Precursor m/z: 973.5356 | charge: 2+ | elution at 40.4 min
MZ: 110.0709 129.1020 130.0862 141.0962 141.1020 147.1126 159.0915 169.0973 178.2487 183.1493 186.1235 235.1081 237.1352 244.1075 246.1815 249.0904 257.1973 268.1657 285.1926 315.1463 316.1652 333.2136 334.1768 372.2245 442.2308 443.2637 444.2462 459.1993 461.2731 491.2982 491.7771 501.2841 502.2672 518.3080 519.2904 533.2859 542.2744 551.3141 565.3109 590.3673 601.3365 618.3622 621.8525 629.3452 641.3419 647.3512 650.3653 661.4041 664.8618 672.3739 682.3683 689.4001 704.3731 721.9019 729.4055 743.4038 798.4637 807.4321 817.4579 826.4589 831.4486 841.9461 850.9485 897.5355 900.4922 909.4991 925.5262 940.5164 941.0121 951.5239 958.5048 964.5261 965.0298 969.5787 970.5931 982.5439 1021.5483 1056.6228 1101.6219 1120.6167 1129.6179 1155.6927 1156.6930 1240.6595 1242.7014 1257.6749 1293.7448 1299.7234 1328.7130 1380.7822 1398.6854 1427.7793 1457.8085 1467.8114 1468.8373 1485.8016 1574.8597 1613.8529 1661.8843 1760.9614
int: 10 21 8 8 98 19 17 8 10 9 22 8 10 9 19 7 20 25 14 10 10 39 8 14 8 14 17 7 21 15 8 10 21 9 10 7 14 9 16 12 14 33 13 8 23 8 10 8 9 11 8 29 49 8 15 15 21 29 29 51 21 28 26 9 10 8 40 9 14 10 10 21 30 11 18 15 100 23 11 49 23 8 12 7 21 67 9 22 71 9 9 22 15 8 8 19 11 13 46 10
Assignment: K(cam)VSFVAHVGFLGWQSVK
Certainty: possible
Could also be: (cam)-KVSFVAHVGFLGWQSVK - unlikely
The peaks do not settle the modification site.
Observed mass: 1945.057 Da
Peak identities, taking the likeliest candidate: 110.0709 = imm(H); 129.1020 = y1-H2O; 130.0862 = y1-NH3; 147.1126 = y1; 159.0915 = imm(W); 235.1081 = int SF; 237.1352 = int HV; 244.1075 = int GW; 246.1815 = y2; 257.1973 = a2; 268.1657 = b2-NH3; 285.1926 = b2; 315.1463 = int WQ; 316.1652 = int VSF-H2O; 333.2136 = y3; 334.1768 = int VSF; 372.2245 = b3; 443.2637 = y4-H2O; 444.2462 = y4-NH3; 459.1993 = int GWQS; 461.2731 = y4; 491.2982 = a4; 491.7771 = b9²⁺; 501.2841 = b4-H2O; 502.2672 = b4-NH3; 519.2904 = b4; 565.3109 = b10²⁺; 590.3673 = a5; 601.3365 = b5-NH3; 618.3622 = b5; 621.8525 = b11²⁺; 629.3452 = y11²⁺; 647.3512 = y5; 650.3653 = b12²⁺; 661.4041 = a6; 664.8618 = y12²⁺; 672.3739 = b6-NH3; 689.4001 = b6; 704.3731 = y6; 743.4038 = b13²⁺; 798.4637 = a7; 807.4321 = b14²⁺; 817.4579 = y7; 826.4589 = b7; 831.4486 = y15²⁺; 841.9461 = b15-H2O²⁺; 850.9485 = b15²⁺; 897.5355 = a8; 900.4922 = b16²⁺; 925.5262 = b8; 964.5261 = y8; 965.0298 = precursor-NH3²⁺; 982.5439 = b9; 1021.5483 = y9; 1101.6219 = a10; 1120.6167 = y10; 1129.6179 = b10; 1240.6595 = y11-NH3; 1242.7014 = b11; 1257.6749 = y11; 1299.7234 = b12; 1328.7130 = y12; 1427.7793 = y13; 1457.8085 = a13; 1485.8016 = b13; 1574.8597 = y14; 1613.8529 = b14; 1661.8843 = y15; 1760.9614 = y16

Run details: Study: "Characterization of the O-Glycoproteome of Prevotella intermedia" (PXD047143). Biological source: Prevotella intermedia ATCC 25611 = DSM 20706. Sample conditions: strain: ATCC 25611. Digest: trypsin. MS used: Orbitrap Fusion Lumos.